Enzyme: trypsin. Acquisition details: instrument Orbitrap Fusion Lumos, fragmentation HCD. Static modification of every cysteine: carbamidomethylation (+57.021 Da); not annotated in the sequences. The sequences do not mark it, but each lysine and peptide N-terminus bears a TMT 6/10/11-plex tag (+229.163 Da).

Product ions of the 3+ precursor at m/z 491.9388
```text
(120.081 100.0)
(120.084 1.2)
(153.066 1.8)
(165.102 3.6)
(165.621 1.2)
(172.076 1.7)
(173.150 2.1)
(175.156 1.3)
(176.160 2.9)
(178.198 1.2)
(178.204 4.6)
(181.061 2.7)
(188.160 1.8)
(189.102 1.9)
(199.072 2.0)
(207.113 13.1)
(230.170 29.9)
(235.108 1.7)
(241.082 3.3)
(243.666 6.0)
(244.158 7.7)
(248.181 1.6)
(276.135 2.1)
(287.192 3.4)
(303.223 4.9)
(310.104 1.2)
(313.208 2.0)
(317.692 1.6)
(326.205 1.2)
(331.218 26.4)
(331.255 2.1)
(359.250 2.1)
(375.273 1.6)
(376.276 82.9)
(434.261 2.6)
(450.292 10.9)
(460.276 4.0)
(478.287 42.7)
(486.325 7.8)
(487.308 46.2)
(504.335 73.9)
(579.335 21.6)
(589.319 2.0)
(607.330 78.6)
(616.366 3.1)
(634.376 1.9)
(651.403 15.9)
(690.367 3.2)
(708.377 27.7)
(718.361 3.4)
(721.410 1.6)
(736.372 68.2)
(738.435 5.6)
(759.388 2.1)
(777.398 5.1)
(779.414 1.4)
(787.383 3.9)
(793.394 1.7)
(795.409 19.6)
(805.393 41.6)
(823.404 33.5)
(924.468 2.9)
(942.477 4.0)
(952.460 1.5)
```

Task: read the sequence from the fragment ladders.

Precursor neutral mass is 1472.795 Da (m/z 491.9388, charge state 3+).

y series, read from the C-terminus, starting from water plus a proton (19.018):
y1 376.276: +357.258 = K(+229.16)
y2 504.335: +128.059 = Q
y3 651.403: +147.068 = F
y4 738.435: +87.032 = S
Step from the final y ion to the whole peptide (MH+): 735.37 = an unassigned stretch

Series: b; read from: N-terminus; start: a proton (1.007):
b1 331.218: +330.211 = T with the terminal +229.16
b2 478.287: +147.069 = F
b3 607.330: +129.043 = E
b4 736.372: +129.042 = E
b5 823.404: +87.032 = S
Difference between MH+ less water and the last b ion: 632.39 = an unassigned stretch

Peptide match TFEESFQK; calc. mass 1472.792 Da.

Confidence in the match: secure, 99%
Annotation: 376.276 = y1, 504.335 = y2, 651.403 = y3, 326.205 = y3 2+, 738.435 = y4, 331.218 = b1, 478.287 = b2, 607.330 = b3, 736.372 = b4, 823.404 = b5, 359.250 = y1-NH3, 486.325 = y2-H2O, 487.308 = y2-NH3, 244.158 = y2-NH3 2+, 634.376 = y3-NH3, 317.692 = y3-NH3 2+, 721.410 = y4-NH3, 460.276 = b2-H2O, 589.319 = b3-H2O, 718.361 = b4-H2O, 805.393 = b5-H2O, 952.460 = b6-H2O, 303.223 = a1, 450.292 = a2, 579.335 = a3, 708.377 = a4, 795.409 = a5, 207.113 = internal SF-CO, 235.108 = internal SF, 276.135 = internal FQ, 120.081 = F immonium, 230.170 = whole tag